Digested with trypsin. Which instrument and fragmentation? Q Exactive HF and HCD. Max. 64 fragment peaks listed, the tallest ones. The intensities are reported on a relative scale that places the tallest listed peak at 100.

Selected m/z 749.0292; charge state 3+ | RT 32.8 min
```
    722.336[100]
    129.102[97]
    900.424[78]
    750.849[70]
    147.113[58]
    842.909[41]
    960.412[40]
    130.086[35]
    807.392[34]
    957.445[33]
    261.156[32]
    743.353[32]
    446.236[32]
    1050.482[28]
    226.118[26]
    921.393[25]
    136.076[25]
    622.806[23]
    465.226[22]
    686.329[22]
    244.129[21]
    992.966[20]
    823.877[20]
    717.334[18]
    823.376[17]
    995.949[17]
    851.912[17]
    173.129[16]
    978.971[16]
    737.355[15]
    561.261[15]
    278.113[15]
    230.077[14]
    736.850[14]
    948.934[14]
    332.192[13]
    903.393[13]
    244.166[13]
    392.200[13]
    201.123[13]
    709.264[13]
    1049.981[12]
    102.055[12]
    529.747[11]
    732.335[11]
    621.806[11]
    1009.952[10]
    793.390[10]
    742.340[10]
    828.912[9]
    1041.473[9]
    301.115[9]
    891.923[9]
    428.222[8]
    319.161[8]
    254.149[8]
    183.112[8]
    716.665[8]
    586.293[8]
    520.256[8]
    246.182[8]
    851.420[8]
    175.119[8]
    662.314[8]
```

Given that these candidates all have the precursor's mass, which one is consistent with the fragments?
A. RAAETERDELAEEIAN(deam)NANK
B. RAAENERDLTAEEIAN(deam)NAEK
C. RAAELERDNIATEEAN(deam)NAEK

The answer is A. b and y ions matched: 18 for A, 4 for B and 3 for C.

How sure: 0.98
Peak annotations: 102.055 -> immonium E, 129.102 -> y1-H2O, 130.086 -> y1-NH3, 147.113 -> y1, 230.077 -> N(deam)N internal, 244.129 -> y2-NH3, 261.156 -> y2, 301.115 -> AN(deam)N internal, 332.192 -> y3, 428.222 -> b4, 446.236 -> y4, 465.226 -> b8²⁺, 529.747 -> b9²⁺, 561.261 -> y5, 586.293 -> b10²⁺, 621.806 -> b11²⁺, 686.329 -> b12²⁺, 742.340 -> b13-NH3²⁺, 743.353 -> prec-NH3³⁺, 750.849 -> b13²⁺, 807.392 -> b14²⁺, 842.909 -> b15²⁺, 900.424 -> b16²⁺, 948.934 -> b17-NH3²⁺, 957.445 -> b17²⁺, 992.966 -> b18²⁺, 1049.981 -> b19²⁺, 1050.482 -> b19²⁺ M+1